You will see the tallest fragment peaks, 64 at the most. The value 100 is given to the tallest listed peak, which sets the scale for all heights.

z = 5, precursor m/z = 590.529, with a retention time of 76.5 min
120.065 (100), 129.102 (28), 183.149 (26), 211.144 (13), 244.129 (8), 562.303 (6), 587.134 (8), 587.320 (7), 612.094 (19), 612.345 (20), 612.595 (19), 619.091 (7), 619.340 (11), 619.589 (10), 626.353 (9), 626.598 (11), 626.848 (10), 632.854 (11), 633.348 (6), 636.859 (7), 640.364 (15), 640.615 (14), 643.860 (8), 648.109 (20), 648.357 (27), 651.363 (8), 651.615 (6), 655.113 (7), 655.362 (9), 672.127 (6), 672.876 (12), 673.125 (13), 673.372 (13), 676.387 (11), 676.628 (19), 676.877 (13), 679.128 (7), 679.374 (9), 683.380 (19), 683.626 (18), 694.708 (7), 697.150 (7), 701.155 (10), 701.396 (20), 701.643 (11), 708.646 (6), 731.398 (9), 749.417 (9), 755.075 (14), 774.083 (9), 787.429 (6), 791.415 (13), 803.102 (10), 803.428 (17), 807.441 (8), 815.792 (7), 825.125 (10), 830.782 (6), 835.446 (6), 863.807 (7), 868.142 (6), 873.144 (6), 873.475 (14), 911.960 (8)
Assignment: KDKSSEEAVREVHRLIEGKAPIISGVT (prob. 90%)
Mods: none
Chemical formula: C127H218N38O42
Calculated mass: 2947.6091 Da
Intensity explained: 18%
Backbone bonds with an ion: 6 of 26
Taxon: Homo sapiens
Precursor neutral mass: 2947.609 Da
Residues whose order the peaks leave open: K1-D2, K3-K19, I23-V26
Identified fragments:
120.065 100 y1+
129.102 28 none
183.149 26 none
211.144 13 none
244.129 8 b2+
562.303 6 none
587.134 8 none
587.320 7 none
612.094 19 none
612.345 20 none
612.595 19 none
619.091 7 none
619.340 11 none
619.589 10 none
626.353 9 none
626.598 11 none
626.848 10 none
632.854 11 none
633.348 6 none
636.859 7 none
640.364 15 none
640.615 14 none
643.860 8 none
648.109 20 none
648.357 27 none
651.363 8 none
651.615 6 none
655.113 7 none
655.362 9 none
672.127 6 none
672.876 12 none
673.125 13 none
673.372 13 none
676.387 11 none
676.628 19 none
676.877 13 none
679.128 7 none
679.374 9 none
683.380 19 none
683.626 18 none
694.708 7 none
697.150 7 none
701.155 10 none
701.396 20 none
701.643 11 none
708.646 6 none
731.398 9 b19+++
749.417 9 none
755.075 14 b20+++
774.083 9 none
787.429 6 b21+++
791.415 13 none
803.102 10 none
803.428 17 none
807.441 8 none
815.792 7 none
825.125 10 b22+++
830.782 6 none
835.446 6 none
863.807 7 none
868.142 6 none
873.144 6 none
873.475 14 none
911.960 8 none

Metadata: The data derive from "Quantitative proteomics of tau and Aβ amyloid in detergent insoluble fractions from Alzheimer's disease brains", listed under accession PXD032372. Species of origin: Homo sapiens. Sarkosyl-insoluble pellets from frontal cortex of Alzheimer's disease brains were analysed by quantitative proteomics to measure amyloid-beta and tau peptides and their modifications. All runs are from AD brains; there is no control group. Conditions of this sample: material: frontal cortex; clinical group: Alzheimer's disease. The digest was prepared with Lys-N. Spectra from Orbitrap Eclipse, fragmentation method HCD.